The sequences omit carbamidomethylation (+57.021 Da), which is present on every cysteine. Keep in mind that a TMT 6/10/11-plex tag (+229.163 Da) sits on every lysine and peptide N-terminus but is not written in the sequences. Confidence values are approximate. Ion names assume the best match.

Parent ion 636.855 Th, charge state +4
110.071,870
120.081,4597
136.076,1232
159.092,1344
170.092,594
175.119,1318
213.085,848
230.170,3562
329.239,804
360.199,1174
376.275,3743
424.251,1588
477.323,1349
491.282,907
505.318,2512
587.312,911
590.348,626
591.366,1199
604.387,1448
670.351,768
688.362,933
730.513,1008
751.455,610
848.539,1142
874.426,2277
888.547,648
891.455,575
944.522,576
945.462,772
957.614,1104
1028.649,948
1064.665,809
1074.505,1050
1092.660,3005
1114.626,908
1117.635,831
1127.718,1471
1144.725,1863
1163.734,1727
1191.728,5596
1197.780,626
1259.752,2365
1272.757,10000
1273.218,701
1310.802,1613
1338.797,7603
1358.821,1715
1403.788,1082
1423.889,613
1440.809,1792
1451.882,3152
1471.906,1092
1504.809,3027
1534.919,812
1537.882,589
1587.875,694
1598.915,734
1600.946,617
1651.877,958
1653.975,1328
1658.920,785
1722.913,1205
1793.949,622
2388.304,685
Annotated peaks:
| m/z | ion |
|---|---|
| 120.081 | imm F |
| 376.275 | y1 |
| 230.170 | intact tag |
| 1504.809 | b9 |
| 505.318 | y2 |
| 1440.809 | b9-CH4SO |
| 1127.718 | b6 |
| 604.387 | y3 |
| 1722.913 | b11 |
| 957.614 | b4 |
| 1651.877 | b10 |
| 1028.649 | b5 |
| 1658.920 | b11-CH4SO |
| 1587.875 | b10-CH4SO |
| 1793.949 | b12 |
| 751.455 | y4 |
Call: EQLKAVM[+15.9949]DDFAAFVEK
P(correct): 0.99
Molecular formula: C107[13C]12H189N22[15N]3O33S
Calculated mass: 2543.3914 Da
Cleavages seen: 10 of 15
Source protein: Albumin (ALB, P02768)
Taxon: Homo sapiens
Precursor neutral mass: 2543.391 Da
Residues whose order the peaks leave open: E1-K4, M7-D9

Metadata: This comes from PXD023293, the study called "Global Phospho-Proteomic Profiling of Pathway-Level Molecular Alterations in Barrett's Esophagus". Derived from Homo sapiens. Sample conditions: material: esophageal biopsy; multiplexed: Barrett's esophagus, paired adjacent normal and non-Barrett's control biopsies. Proteolysis was carried out with trypsin. Instrument: Q Exactive HF-X. The peak lists were processed by MaxQuant, which moves fragments of known charge to their 1+ m/z.